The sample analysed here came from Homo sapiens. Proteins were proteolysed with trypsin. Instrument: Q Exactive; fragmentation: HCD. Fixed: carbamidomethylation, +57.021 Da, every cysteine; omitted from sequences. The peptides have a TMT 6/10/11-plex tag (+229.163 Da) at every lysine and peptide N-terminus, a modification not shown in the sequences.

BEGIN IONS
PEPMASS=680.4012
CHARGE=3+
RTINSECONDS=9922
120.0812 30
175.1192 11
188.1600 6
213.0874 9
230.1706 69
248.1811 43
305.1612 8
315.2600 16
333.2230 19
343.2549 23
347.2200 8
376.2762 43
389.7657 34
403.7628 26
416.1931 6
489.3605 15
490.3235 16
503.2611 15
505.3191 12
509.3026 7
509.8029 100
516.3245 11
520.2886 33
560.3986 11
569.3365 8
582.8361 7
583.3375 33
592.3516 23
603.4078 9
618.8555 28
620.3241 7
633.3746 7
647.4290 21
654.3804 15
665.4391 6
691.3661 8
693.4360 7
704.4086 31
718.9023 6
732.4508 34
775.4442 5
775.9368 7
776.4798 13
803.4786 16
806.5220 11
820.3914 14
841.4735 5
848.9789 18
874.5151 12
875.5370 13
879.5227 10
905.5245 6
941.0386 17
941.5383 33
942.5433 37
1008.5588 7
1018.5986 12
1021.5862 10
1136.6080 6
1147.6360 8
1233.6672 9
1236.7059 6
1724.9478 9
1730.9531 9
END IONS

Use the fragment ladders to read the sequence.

From precursor m/z 680.4012 and charge 3+, the neutral mass comes to 2038.182 Da.

Reading from the C-terminal end, the y series starts at water plus a proton (19.018):
y1 376.2762: +357.2584 = K(+229.16)
y2 489.3605: +113.0843 = L/I
y3 560.3986: +71.0381 = A
y4 647.4290: +87.0304 = S
y5 776.4798: +129.0508 = E
y6 875.5370: +99.0572 = V
The gap from the last y ion to the whole peptide (MH+) is 1163.65, which corresponds to a stretch that the mass alone does not identify

b fragments, read from the N-terminus, starting with one proton (1.007):
b1 343.2549: +342.2476 = L/I with the terminal +229.16
b2 490.3235: +147.0686 = F
b3 603.4078: +113.0843 = L/I
b4 732.4508: +129.0430 = E
b5 879.5227: +147.0719 = F
b6 1008.5588: +129.0361 = E

Given the precursor mass, the b ion at 1008.5588 and the y ion at 875.5370 break bonds that are 156.10 apart: R

matched_peptide = IFLEFERVESAIK; calculated_mass = 2038.187 Da. These steps cannot tell L from I.

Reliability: 99%
Annotated peaks: 120.0812 is imm F, 230.1706 is tag ion, 315.2600 is a1, 343.2549 is b1, 376.2762 is y1, 489.3605 is y2, 490.3235 is b2, 516.3245 is y7^2, 560.3986 is y3, 582.8361 is b7^2, 603.4078 is b3, 647.4290 is y4, 654.3804 is y9^2, 718.9023 is y10^2, 732.4508 is b4, 775.4442 is y11^2, 776.4798 is y5, 848.9789 is y12^2, 875.5370 is y6, 879.5227 is b5, 1008.5588 is b6, 1147.6360 is b7-NH3